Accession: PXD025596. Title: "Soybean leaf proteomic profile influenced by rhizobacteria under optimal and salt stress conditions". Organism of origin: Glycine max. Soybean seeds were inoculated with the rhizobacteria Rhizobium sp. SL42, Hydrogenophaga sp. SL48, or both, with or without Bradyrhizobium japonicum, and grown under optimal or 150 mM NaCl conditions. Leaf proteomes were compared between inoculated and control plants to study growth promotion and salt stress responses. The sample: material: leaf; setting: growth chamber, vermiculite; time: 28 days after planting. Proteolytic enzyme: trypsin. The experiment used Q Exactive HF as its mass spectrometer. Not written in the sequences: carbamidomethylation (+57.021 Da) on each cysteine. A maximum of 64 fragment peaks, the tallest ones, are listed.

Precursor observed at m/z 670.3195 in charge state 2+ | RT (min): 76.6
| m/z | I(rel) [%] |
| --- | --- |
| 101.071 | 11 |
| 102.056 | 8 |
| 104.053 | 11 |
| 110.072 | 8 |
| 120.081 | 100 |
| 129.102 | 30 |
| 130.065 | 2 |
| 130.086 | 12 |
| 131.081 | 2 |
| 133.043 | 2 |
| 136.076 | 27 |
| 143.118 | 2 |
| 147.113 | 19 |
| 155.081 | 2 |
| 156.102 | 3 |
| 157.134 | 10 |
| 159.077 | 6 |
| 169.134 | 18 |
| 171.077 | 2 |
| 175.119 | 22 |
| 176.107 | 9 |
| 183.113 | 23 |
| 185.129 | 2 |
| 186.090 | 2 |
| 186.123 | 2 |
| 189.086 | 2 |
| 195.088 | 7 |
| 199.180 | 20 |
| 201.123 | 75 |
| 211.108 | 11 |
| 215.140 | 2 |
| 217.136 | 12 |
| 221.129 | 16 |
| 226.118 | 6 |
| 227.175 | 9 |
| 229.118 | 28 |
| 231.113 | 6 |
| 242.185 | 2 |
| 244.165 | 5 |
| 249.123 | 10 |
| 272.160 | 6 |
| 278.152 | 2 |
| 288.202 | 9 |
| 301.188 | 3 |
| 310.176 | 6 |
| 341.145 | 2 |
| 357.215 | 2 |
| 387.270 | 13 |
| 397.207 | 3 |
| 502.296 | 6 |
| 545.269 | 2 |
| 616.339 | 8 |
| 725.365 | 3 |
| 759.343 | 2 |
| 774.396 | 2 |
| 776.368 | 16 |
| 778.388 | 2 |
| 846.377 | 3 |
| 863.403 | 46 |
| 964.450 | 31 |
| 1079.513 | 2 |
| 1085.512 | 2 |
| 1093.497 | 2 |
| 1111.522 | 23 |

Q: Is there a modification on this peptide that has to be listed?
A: No modifications to list.

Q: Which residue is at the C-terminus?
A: Arginine, i.e. R.

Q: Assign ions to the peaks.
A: 175.119 (y(1) +R); 288.202 (y(2) +L); 387.270 (y(3) +V); 502.296 (y(4) +D); 616.339 (y(5) +N); 776.368 (y(6) +C); 863.403 (y(7) +S); 964.450 (y(8) +T); 1111.522 (y(9) +F); 229.118 (b(2) +EV); 759.343 (y(6)-NH3); 846.377 (y(7)-NH3); 1093.497 (y(9)-H2O); 211.108 (b(2)-H2O); 102.056 (a(1)); 201.123 (a(2)); 171.077 (int(TS-H2O)); 189.086 (int(TS)); 221.129 (int(FT-CO)); 231.113 (int(FT-H2O)); 249.123 (int(FT)); 120.081 (immonium F); 133.043 (immonium C(cam))

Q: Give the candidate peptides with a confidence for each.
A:
1) EVFTSCNDVLR (0.99)

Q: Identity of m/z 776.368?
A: The ion at m/z 776.368 is y(6), corresponding to the last 6 residues (CNDVLR), charge 1+.

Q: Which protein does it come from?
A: 26S proteasome non-ATPase regulatory subunit 2 homolog (LOC100799779, I1KEY6), residues 268 to 278 (shared; other genes: 1).

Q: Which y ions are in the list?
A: y1, y2, y3, y4, y5, y6, y7, y8 and y9.

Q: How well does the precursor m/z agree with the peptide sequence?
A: Calculation gives m/z 670.3192, hence an error of +0.5 ppm.